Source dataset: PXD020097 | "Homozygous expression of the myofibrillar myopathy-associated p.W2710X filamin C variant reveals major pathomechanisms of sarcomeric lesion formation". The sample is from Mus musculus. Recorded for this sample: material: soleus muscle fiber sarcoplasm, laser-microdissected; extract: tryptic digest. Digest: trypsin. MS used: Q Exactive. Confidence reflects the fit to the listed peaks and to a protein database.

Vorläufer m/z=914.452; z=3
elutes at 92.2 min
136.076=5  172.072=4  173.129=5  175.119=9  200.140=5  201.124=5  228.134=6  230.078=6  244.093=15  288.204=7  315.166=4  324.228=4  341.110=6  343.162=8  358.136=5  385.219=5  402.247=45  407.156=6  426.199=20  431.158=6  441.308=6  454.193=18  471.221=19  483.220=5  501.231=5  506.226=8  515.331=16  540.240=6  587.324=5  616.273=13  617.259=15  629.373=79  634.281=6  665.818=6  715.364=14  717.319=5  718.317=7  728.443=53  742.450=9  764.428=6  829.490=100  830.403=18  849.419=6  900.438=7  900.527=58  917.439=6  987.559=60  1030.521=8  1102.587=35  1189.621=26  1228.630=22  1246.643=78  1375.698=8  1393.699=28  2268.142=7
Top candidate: QDGGLYTLSLGNEFGSDSATVNINIR [confident]
PTMs: none | Theoretical neutral mass: 2740.3304 Da | Backbone bonds with an ion: 17 of 25 | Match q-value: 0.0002 | Protein match: Titin (Ttn, A2ASS6) | Protein positions: 35186-35211 | Measured neutral mass: 2740.334 Da | Residues the ladder does not order: Q1-D2, T7-E13
What each peak is:
136.076=5(immonium Y)  172.072=4(internal-GN)  173.129=5(internal-LS-CO)  175.119=9(y1)  200.140=5(internal-NI-CO)  201.124=5(internal-LS)  228.134=6(internal-NI)  230.078=6(internal-DGG)  244.093=15(b2)  288.204=7(y2)  315.166=4(internal-TVN)  324.228=4(n/a)  341.110=6(b4-NH3)  343.162=8(internal-DGGL)  358.136=5(b4)  385.219=5(y3-NH3)  402.247=45(y3)  407.156=6(internal-FGSD)  426.199=20(n/a)  431.158=6(n/a)  441.308=6(n/a)  454.193=18(b5-NH3)  471.221=19(b5)  483.220=5(n/a)  501.231=5(n/a)  506.226=8(n/a)  515.331=16(y4)  540.240=6(n/a)  587.324=5(n/a)  616.273=13(b6-H2O)  617.259=15(b6-NH3)  629.373=79(y5)  634.281=6(b6)  665.818=6(n/a)  715.364=14(n/a)  717.319=5(b7-H2O)  718.317=7(n/a)  728.443=53(y6)  742.450=9(n/a)  764.428=6(n/a)  829.490=100(y7)  830.403=18(b8-H2O)  849.419=6(n/a)  900.438=7(n/a)  900.527=58(y8)  917.439=6(b9-H2O)  987.559=60(y9)  1030.521=8(b10-H2O)  1102.587=35(y10)  1189.621=26(y11)  1228.630=22(y12-H2O)  1246.643=78(y12)  1375.698=8(y13-H2O)  1393.699=28(y13)  2268.142=7(n/a)